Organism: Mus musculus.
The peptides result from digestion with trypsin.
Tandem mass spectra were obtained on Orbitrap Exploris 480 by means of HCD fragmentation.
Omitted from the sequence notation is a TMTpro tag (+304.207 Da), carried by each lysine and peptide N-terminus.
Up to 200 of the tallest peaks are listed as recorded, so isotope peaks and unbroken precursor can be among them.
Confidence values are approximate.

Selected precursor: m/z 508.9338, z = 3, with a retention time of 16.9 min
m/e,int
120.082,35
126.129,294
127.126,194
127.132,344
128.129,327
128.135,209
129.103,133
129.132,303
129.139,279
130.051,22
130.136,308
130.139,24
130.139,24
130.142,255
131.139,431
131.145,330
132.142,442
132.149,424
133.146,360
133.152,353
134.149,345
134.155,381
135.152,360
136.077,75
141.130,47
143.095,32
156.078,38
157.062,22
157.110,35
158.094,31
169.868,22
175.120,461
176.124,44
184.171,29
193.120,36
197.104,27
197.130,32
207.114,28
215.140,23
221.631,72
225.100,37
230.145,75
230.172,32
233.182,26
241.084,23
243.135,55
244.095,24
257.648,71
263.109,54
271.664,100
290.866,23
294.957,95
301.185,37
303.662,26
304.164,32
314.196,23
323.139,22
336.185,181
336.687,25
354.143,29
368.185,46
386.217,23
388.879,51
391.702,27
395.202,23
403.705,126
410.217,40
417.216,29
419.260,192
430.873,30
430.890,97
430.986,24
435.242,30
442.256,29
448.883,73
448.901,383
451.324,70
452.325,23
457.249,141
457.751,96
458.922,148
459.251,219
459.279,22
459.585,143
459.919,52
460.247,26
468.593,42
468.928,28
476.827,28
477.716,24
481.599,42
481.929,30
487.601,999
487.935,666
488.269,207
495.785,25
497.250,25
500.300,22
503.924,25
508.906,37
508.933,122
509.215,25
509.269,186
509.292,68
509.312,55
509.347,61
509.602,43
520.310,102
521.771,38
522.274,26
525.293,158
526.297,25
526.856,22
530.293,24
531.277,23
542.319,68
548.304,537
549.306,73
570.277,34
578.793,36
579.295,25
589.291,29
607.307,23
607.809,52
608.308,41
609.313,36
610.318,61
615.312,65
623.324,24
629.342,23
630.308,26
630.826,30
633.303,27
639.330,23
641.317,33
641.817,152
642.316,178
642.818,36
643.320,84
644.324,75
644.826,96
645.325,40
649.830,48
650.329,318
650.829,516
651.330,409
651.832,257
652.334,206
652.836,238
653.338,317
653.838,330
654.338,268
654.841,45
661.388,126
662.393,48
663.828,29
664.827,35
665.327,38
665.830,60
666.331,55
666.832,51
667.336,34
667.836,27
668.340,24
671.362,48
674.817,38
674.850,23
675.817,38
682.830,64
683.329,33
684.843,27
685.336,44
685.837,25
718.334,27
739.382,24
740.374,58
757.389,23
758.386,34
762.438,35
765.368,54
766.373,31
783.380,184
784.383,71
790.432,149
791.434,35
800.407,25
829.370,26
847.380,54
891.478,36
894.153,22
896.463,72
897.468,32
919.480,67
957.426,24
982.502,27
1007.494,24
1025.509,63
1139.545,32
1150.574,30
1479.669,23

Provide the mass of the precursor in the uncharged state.
1523.780 Da, the result of (m/z minus 1.00728) times 3.

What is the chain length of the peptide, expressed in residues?
The peptide is 9 residues long.

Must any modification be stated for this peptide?
Yes. Reportable: oxidation on M6.

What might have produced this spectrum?
* NELEEM[+15.9949]QRR	99%

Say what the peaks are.
- 126.129: reporter ion
- 127.126: reporter ion
- 127.132: reporter ion
- 128.129: reporter ion
- 128.135: reporter ion
- 129.132: reporter ion
- 129.139: reporter ion
- 130.136: reporter ion
- 130.139: reporter ion
- 130.139: reporter ion
- 130.142: reporter ion
- 131.139: reporter ion
- 131.145: reporter ion
- 132.142: reporter ion
- 132.149: reporter ion
- 133.146: reporter ion
- 133.152: reporter ion
- 134.149: reporter ion
- 134.155: reporter ion
- 135.152: reporter ion
- 157.110: y_1-H2O
- 158.094: y_1-NH3
- 175.120: y_1
- 176.124: y_1 iso1
- 221.631: y_3-NH3^2
- 230.145: y_3^2
- 271.664: y_4-CH4SO^2
- 303.662: y_4^2
- 314.196: y_2-NH3
- 336.185: y_5-CH4SO^2
- 336.687: y_5-CH4SO^2 iso1
- 368.185: y_5^2
- 419.260: b_1
- 442.256: y_3-NH3
- 459.279: y_3
- 487.601: parent-CH4SO^3
- 487.935: parent-CH4SO^3 iso1
- 488.269: parent-CH4SO^3 iso2
- 508.933: parent^3
- 509.269: parent^3 iso1
- 520.310: a_2
- 530.293: b_2-H2O
- 531.277: b_2-NH3
- 542.319: y_4-CH4SO
- 548.304: b_2
- 549.306: b_2 iso1
- 589.291: y_4-NH3
- 661.388: b_3
- 662.393: b_3 iso1
- 671.362: y_5-CH4SO
- 718.334: y_5-NH3
- 762.438: a_4
- 790.432: b_4
- 791.434: b_4 iso1
- 800.407: y_6-CH4SO
- 847.380: y_6-NH3
- 891.478: a_5
- 919.480: b_5